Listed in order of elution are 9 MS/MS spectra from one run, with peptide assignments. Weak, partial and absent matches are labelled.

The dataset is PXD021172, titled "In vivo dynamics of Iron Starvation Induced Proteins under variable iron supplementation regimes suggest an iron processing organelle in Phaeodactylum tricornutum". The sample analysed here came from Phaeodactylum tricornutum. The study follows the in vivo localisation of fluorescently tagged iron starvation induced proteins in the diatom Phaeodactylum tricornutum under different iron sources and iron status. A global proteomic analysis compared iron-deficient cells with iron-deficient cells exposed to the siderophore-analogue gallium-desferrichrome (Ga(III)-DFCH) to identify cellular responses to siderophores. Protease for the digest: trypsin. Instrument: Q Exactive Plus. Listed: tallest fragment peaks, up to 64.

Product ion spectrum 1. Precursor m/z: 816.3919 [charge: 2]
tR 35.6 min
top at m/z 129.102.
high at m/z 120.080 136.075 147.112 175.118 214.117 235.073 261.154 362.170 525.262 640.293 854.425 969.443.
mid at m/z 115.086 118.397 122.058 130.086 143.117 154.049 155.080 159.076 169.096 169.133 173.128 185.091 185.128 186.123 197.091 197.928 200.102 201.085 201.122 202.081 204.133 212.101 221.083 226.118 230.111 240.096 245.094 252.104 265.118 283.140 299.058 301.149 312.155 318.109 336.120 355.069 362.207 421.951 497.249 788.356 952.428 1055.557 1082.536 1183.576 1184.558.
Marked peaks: y1-H2O 129.102; immonium Y 136.075; y8 969.443; y1 147.112; b2 214.117; internal-M(+15.99)TI 362.170; y5 640.293; y4 525.262; y2 261.154; y7 854.425; internal-SM(+15.99) 235.073; y9 1082.536; y10 1183.576; y1-NH3 130.086; y3 362.207; y8-NH3 952.428; a2 186.123; b3-H2O 283.140; b3 301.149; internal-SM(+15.99)T-H2O 318.109; b2-NH3 197.091; internal-SM(+15.99)T 336.120; internal-YT 265.118; internal-NS 202.081
Leading candidate: VNSM(+15.99)TIDTIDYTNK as its M+1 isotope
How sure: high, 90%
Alternative assignments: nothing close
PTMs: oxidation on M4
Calculated monoisotopic mass: 1629.7556 Da

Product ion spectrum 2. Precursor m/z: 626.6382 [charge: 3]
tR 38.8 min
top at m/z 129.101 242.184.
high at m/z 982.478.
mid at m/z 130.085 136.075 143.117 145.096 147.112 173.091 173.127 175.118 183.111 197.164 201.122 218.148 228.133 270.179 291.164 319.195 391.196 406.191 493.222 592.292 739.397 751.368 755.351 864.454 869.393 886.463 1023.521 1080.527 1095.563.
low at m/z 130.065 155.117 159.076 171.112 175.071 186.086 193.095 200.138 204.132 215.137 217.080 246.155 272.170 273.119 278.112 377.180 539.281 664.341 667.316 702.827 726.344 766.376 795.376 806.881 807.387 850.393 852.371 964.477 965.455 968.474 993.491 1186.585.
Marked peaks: y1-H2O 129.101; immonium Y 136.075; a2 173.127; y1 147.112; y1-NH3 130.085; b2 201.122; y8 886.463; y2 218.148; y9 1023.521; y3 319.195; b2-H2O 183.111; y7 739.397; y2-H2O 200.138; internal-SGQ 273.119; y12++ 702.827; y10 1186.585; y5 539.281; y11++ 667.316; y14++ 795.376
Leading candidate: LSSGQAM(+15.99)YHFLSGYTAK as its M+1 isotope
How sure: very high, 99%
Alternative assignments: nothing close
PTMs: oxidation on M7
Calculated monoisotopic mass: 1875.8825 Da

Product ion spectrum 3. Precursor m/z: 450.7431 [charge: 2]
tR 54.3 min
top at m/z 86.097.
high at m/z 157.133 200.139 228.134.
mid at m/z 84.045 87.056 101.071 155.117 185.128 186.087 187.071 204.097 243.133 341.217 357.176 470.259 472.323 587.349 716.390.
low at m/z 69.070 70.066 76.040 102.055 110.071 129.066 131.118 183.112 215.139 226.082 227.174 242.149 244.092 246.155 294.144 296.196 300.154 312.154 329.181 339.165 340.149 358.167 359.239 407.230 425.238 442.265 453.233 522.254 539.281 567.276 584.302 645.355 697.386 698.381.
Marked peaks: immonium L/I 86.097; a2 200.139; b2 228.134; immonium E-H2O 84.045; immonium Q 101.071; internal-LEN 357.176; y2-NH3 187.071; y2-H2O 186.087; b3 341.217; internal-LE 243.133; b4 470.259; a1 87.056; y2 204.097; internal-LE-CO 215.139; internal-EN 244.092; y1 76.040; b5 584.302; immonium E 102.055; b5-NH3 567.276; internal-LEN-H2O 339.165; internal-LQ 242.149; internal-EN-H2O 226.082; a4 442.265; b6 697.386; internal-IL 227.174; y3-NH3 300.154
Leading candidate: (+57.02)-GILENLQG
How sure: moderate, 70%
Alternative assignments: nothing close

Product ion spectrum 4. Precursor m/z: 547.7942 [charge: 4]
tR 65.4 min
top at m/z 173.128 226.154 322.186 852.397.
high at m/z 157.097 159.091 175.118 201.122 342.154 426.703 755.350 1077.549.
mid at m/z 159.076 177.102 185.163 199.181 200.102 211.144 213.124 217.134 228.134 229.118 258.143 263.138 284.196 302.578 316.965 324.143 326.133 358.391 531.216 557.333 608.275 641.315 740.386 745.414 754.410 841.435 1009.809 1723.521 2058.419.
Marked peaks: y2 322.186; y7 852.397; internal-VT-CO 173.128; internal-PK 226.154; y9 1077.549; y1 175.118; y6 755.350; b2 157.097; immonium W 159.091; internal-GFH 342.154; y7++ 426.703; internal-VT 201.122; internal-PFGND 531.216; internal-HW 324.143; y5 608.275; b3 258.143; internal-LP 211.144
Leading candidate: GVTVGFHWLLPKPFGNDFR as its M+1 isotope
How sure: very high, 99%
Alternative assignments: nothing close
PTMs: none
Calculated monoisotopic mass: 2186.1425 Da

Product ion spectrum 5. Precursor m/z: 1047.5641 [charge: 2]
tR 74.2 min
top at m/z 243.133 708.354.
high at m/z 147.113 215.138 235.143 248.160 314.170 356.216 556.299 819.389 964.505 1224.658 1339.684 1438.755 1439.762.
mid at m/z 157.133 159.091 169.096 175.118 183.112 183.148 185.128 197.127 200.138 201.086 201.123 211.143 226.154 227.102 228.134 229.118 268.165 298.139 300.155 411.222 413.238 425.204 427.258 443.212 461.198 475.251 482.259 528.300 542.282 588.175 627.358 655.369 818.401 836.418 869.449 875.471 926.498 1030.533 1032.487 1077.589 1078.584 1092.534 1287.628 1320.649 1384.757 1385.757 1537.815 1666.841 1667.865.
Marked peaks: y6 708.354; b2 243.133; y12 iso1 1439.762; y12 1438.755; internal-ELA 314.170; y11 1339.684; b3 356.216; y8 964.505; y2 248.160; a2 215.138; b5 556.299; y10 1224.658; y7-NH3 819.389; y1 147.113; internal-ELAE 443.212; y13 1537.815; y4 482.259; b12 1385.757; y3 411.222; internal-LA 185.128; y7 836.418; b4 427.258; y9 iso1 1078.584; y9 1077.589; b6 655.369; internal-AE 201.086; internal-AEV 300.155; internal-LAEV 413.238; y7-H2O 818.401; internal-EV-CO 201.123; internal-PEA 298.139; a5 528.300; internal-PE 227.102; internal-EV 229.118; internal-VDFL 475.251; internal-PEAY 461.198; internal-LA-CO 157.133
Leading candidate: LELAEVVDFLKQPEAYTK as its M+1 isotope
How sure: very high, 99%
Alternative assignments: nothing close
PTMs: none
Calculated monoisotopic mass: 2092.1092 Da

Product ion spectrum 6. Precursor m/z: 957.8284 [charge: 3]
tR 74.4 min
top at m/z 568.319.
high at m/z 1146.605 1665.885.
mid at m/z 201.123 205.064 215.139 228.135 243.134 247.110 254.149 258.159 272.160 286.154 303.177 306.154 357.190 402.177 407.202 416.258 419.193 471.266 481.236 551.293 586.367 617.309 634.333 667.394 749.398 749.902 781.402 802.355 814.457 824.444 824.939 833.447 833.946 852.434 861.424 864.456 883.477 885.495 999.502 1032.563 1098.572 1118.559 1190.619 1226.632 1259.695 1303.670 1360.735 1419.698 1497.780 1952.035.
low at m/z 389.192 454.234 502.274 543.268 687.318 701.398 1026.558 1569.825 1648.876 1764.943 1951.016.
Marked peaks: y5 568.319; y15 1665.885; y10 1146.605; y15++ iso1 833.946; y8 885.495; y15++ 833.447; y12 1360.735; b3 272.160; y7 814.457; y5-NH3 551.293; y11 1259.695; y6 667.394; y9 1032.563; internal-M(+15.99)G 205.064; y3-NH3 357.190; y15-NH3++ 824.939; internal-TI 215.139; y2-NH3 286.154; y15-H2O++ 824.444; b4 419.193; internal-PAHTIN 634.333; internal-PAHT 407.202; internal-VM(+15.99) 247.110; b8-H2O 802.355; internal-PAH 306.154; y17 iso1 1952.035; y13++ iso1 749.902; y4 471.266; y13 1497.780; internal-GSWA 402.177; b3-H2O 254.149; internal-IN 228.135; y13++ 749.398; y2 303.177; internal-WAVW 543.268; y15-NH3 1648.876; y16 1764.943; y4-NH3 454.234; y17 1951.016
Leading candidate: TAVM(+15.99)GSWAVWVPAHTINFAFVPPAQR as its M+2 isotope
How sure: high, 90%
Alternative assignments: TAVMGSW(+15.99)AVWVPAHTINFAFVPPAQR as its M+2 isotope (very low, 5%)
Positional isomers that this scan does not fully resolve.
PTMs: oxidation on M4
Calculated monoisotopic mass: 2868.4534 Da

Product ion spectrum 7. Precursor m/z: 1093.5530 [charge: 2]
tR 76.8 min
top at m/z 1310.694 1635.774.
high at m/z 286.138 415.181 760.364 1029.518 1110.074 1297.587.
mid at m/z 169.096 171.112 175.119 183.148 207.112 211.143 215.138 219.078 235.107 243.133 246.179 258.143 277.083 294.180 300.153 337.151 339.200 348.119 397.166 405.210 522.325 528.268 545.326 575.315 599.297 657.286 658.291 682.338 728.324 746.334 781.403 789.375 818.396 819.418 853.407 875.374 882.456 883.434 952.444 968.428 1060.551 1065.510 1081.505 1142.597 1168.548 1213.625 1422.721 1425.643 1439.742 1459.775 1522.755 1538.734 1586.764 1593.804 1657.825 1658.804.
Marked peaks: y12 1310.694; y9 1029.518; b3 286.138; b4 415.181; y8 882.456; y7 781.403; internal-LE 243.133; y4 522.325; y15-CH4SO 1593.804; y13 1439.742; internal-M(+15.99)E 277.083; a3 258.143; b5 528.268; b6 599.297; y2 246.179; b7-H2O 728.324; internal-GLE 300.153; internal-AM(+15.99)E 348.119; y10 1142.597; b7-CH4SO 682.338; y15 1657.825; internal-GL 171.112; internal-PA 169.096; internal-LE-CO 215.138; y14 1586.764; internal-AM(+15.99) 219.078; b7 746.334; y13-NH3 1422.721; y11 1213.625; b8 875.374; b4-H2O 397.166
Leading candidate: DGLELAM(+15.99)EPAIFTGSDYLVK as its M+1 isotope
How sure: high, 90%
Alternative assignments: nothing close
PTMs: oxidation on M7
Calculated monoisotopic mass: 2184.0660 Da

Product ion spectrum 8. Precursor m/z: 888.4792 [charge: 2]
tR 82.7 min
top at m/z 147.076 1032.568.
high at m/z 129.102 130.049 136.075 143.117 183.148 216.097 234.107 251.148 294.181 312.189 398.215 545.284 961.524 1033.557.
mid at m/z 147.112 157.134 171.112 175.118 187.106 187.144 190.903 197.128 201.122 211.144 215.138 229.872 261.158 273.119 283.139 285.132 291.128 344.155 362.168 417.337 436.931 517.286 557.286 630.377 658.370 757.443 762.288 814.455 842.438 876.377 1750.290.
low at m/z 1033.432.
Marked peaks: y1 147.076; b9 1032.568; y2 234.107; b2 251.148; internal-PLT-H2O 294.181; y2-H2O 216.097; b3 398.215; b8 961.524; b4 545.284; internal-PLT 312.189; internal-PL-CO 183.148; y1-NH3 130.049; y3-H2O 273.119; b5 658.370; b6 757.443; internal-PL 211.144; y4 362.168; b7 814.455; y3 291.128; a4 517.286; internal-LT-CO 187.144; internal-LT 215.138; internal-LT-H2O 197.128; internal-FL 261.158; a5 630.377; y4-H2O 344.155; internal-HF 285.132
Leading candidate: LHFFLVGFAPLTAAGSQ
How sure: very high, 99%
Alternative assignments: nothing close
PTMs: none
Calculated monoisotopic mass: 1774.9406 Da
Precursor mass error: +1.8 ppm

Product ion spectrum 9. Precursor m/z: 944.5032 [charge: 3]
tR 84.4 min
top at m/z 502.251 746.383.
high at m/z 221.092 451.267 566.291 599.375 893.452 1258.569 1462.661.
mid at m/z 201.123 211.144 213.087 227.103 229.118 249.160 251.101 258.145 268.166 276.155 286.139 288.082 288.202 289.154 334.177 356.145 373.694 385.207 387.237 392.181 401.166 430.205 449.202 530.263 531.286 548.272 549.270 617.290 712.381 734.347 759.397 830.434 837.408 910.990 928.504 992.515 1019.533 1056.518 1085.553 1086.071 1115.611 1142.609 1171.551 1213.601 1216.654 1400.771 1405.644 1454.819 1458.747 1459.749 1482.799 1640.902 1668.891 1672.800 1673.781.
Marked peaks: y4 502.251; y19++ 1085.553; y6 712.381; y2-H2O 258.145; y2 276.155; internal-LDY 392.181; internal-PEE 356.145; y18++ 992.515; b4 385.207; b5 548.272; y17++ 910.990; b5-H2O 530.263
Leading candidate: GVLDYIWYSAQNLRPLSAAPIPEEK as its M+1 isotope
How sure: high, 90%
Alternative assignments: nothing close
PTMs: none
Calculated monoisotopic mass: 2829.4701 Da